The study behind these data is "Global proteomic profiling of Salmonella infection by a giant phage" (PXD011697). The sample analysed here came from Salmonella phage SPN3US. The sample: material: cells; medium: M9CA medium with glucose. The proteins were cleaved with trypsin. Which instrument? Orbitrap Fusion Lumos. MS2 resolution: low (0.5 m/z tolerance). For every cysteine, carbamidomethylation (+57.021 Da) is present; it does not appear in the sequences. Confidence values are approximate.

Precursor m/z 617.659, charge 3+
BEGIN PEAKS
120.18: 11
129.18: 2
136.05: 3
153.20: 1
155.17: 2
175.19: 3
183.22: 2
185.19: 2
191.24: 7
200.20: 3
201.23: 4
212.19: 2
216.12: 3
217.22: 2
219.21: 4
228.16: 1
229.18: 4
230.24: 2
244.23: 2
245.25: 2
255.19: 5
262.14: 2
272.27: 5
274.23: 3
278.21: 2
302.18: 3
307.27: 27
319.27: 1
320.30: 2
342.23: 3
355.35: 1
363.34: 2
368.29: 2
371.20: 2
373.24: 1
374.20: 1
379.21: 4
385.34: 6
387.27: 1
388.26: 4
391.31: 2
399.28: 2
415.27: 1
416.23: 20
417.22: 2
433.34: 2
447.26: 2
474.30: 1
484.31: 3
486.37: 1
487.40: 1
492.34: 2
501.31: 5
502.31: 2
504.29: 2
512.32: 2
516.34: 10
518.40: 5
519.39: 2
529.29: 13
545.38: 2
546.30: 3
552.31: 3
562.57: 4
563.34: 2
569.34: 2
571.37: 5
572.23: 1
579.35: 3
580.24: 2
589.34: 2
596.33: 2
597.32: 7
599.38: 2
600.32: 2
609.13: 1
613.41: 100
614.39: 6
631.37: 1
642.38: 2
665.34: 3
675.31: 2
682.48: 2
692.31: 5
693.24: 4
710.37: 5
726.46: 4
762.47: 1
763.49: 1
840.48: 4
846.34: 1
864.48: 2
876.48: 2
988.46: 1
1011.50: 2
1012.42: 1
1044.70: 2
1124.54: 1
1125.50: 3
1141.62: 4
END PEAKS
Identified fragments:
175.19  y1 +R
272.27  y2 +P
385.34  y3 +L
516.34  y4 +M
613.41  y5 +P
307.27  y5 2+
726.46  y6 +I
840.48  y7 +N
1044.70  y9 +GF
1141.62  y10 +P
571.37  y10 2+
219.21  b2 +AF
597.32  b5 +TNY
710.37  b6 +L
1125.50  b10
255.19  y2-NH3
596.33  y5-NH3
201.23  b2-H2O
302.18  b3-H2O
416.23  b4-H2O
579.35  b5-H2O
191.24  a2
569.34  a5
120.18  F immonium
136.05  Y immonium
417.22  b4-H2O isotope
614.39  y5 isotope
Sequence: AFTNYLPGFNIPMLPR, firm
Mods: none; Calculated mass: 1849.9549 Da; Share of listed intensity explained: 61%; Bond coverage: 11 of 15; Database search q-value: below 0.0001; Neutral mass: 1849.955 Da; Order taken from the database: A1-F2, T3-Y5, G8-F9